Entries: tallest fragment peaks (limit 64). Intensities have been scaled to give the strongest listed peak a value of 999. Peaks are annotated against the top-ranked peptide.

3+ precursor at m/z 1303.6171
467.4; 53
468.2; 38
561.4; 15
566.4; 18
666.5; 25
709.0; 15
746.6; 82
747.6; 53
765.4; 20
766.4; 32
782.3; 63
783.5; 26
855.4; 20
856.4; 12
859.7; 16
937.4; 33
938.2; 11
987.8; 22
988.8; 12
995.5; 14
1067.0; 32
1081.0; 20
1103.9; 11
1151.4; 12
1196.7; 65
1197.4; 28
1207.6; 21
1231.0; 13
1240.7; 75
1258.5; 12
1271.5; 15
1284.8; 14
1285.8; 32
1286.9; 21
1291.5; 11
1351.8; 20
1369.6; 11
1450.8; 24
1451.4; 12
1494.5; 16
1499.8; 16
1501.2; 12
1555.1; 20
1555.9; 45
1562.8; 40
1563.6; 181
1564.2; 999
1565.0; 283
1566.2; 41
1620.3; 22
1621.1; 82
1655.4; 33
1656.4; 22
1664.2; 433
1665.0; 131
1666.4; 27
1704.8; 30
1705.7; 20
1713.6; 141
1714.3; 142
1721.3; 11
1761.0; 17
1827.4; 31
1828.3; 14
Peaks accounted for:
746.6  y7
765.4  b8-H2O
766.4  b8-NH3
855.4  y15++
1196.7  y21++
1450.8  y25++
1562.8  y14
1563.6  y27++
1620.3  y28++
1664.2  y29++
1713.6  y30++
Hits: {"QGANIVSLPEC(+57.02)FNSPYGTTYFPDYAEKIPGESTQK": 0.90}
Elemental formula: C175H258N42O58S | Share of listed intensity explained: 28% | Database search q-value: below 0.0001 | Neutral mass: 3907.829 Da

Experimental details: The digestion used trypsin. Fragments were measured at unit resolution, so match them within 0.5 m/z.